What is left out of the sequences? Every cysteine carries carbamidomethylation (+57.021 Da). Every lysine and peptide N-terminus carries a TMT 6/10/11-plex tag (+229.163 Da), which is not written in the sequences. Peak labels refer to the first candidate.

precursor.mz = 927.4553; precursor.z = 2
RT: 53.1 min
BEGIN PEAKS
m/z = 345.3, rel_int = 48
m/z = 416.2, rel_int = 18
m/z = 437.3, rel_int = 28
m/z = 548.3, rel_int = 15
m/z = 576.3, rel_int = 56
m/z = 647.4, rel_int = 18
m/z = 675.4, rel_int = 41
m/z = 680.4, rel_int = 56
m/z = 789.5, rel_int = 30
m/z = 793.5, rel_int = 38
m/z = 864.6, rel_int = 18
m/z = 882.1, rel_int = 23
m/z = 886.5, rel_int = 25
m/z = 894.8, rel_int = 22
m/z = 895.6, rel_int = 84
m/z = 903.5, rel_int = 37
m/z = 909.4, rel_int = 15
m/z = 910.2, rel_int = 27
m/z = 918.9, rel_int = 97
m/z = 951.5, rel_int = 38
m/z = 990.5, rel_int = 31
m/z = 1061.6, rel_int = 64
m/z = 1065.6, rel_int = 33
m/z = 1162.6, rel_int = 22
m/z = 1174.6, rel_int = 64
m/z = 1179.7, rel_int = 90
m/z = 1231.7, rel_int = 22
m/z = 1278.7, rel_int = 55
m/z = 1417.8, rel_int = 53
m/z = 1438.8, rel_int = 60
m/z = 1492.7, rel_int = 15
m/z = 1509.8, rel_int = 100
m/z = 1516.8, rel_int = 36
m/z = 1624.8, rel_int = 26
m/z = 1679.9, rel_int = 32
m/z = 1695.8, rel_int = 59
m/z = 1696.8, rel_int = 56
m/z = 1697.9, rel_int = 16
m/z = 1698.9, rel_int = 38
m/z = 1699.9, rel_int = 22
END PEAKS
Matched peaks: 345.3 (b1) | 416.2 (b2) | 437.3 (y3) | 548.3 (a3 or y4-H2O) | 576.3 (b3) | 647.4 (a4) | 675.4 (b4) | 680.4 (y6) | 789.5 (b5) | 793.5 (y7) | 864.6 (y8) | 886.5 (b6-NH3) | 903.5 (b6) | 918.9 (precursor-H2O²⁺) | 951.5 (y9) | 990.5 (b7) | 1061.6 (b8) | 1065.6 (y10) | 1162.6 (y11-NH3) | 1174.6 (b9) | 1179.7 (y11) | 1231.7 (b10) | 1278.7 (y12) | 1417.8 (b12) | 1438.8 (y13) | 1492.7 (y14-NH3) | 1509.8 (y14) | 1516.8 (b13) | 1679.9 (b14)
Best match: DACVNNSALGGEVYR
Estimated confidence: 0.99
Next best: none close
Mass error: +1.1 ppm
Bonds covered: 13 of 14
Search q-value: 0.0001
Source protein: Protein Spindly (SPDL1, Q96EA4)
Position in protein: 465-479
Taxon: Homo sapiens
Measured neutral mass: 1852.896 Da

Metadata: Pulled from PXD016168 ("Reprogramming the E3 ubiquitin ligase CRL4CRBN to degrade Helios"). This one is from Homo sapiens. Recorded for this sample: run type: fraction series; strain: Jurkat; material: cells; health: T-cell acute lymphoblastic leukemia cell line; time: 4 hours; tmt channels: vehicle (DMSO) x3, ALV1 1 µM, ALV2 1 µM; fraction: 12. Protein cleavage by trypsin. Spectra were recorded on Orbitrap Fusion Lumos using CID fragmentation. Fragments were measured at unit resolution, so match them within 0.5 m/z.